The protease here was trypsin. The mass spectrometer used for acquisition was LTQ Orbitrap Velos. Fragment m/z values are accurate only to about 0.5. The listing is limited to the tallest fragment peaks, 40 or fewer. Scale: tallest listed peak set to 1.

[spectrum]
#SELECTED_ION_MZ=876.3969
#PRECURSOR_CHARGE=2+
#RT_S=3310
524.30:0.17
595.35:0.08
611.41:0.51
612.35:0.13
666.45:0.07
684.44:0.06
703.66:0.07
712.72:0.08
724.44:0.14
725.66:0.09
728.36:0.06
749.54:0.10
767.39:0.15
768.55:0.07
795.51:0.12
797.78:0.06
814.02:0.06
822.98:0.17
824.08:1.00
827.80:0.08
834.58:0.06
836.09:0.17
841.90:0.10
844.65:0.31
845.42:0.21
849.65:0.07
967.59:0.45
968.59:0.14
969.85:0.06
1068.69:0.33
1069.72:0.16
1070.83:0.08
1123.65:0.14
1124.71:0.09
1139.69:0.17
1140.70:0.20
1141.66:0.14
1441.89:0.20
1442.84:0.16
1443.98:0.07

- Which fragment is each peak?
  611.41 → y5
967.59 → y9
1068.69 → y10
1441.89 → y15
524.30 → y4
1139.69 → y11
1069.72 → y10 isotope
1442.84 → y15 isotope
767.39 → b8-H2O
968.59 → y9 isotope
1123.65 → b12-H2O
724.44 → y6
612.35 → y5 isotope
795.51 → y7
1124.71 → b12-H2O isotope
595.35 → b6-H2O
666.45 → b7-H2O
768.55 → b8-H2O isotope
684.44 → b7

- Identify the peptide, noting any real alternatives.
  YM[+15.9949]SGGTATGDAISFTTR (prob. 99%)